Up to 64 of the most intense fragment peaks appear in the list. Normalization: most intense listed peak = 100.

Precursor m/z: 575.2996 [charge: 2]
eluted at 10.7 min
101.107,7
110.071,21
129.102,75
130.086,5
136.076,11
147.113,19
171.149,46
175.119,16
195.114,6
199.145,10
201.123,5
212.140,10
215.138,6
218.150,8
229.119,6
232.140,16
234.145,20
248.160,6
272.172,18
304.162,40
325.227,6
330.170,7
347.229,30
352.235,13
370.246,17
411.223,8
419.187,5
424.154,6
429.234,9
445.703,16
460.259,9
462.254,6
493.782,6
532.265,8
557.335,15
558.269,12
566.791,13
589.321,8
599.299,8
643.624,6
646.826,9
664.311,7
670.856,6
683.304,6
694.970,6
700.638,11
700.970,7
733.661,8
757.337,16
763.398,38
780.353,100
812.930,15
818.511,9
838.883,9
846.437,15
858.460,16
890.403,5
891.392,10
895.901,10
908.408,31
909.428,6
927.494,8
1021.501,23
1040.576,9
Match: KLQPTYDER
Confidence: very strong, 99%
Mods: none | Molecular formula: C50H80N14O17 | Cleavages seen: 7 of 8 | Protein match: Nitrilase (Celly_0836, F0RCY1) | Location: 136-144 | Organism: Cellulophaga lytica | Precursor neutral mass: 1148.585 Da | Stretches of unproven order: T5-Y6
Peaks accounted for:
| m/z | ion |
|---|---|
| 101.107 | a1 |
| 136.076 | immonium Y |
| 175.119 | y1 |
| 304.162 | y2 |
| 352.235 | b3-H2O |
| 370.246 | b3 |
| 419.187 | y3 |
| 445.703 | y7-H2O^2+ |
| 566.791 | precursor-NH3^2+ |
| 683.304 | y5 |
| 780.353 | y6 |
| 846.437 | b7 |
| 890.403 | y7-H2O |
| 891.392 | y7-NH3 |
| 908.408 | y7 |
| 1021.501 | y8 |

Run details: Organisms in this study: Cellulophaga lytica and Pseudosulfitobacter pseudonitzschiae. Recorded for this sample: material: cells from agar colonies; medium: RMAR agar (1.2% agar). The proteins were cleaved with trypsin. Spectra were recorded on Orbitrap Exploris 480 using HCD fragmentation.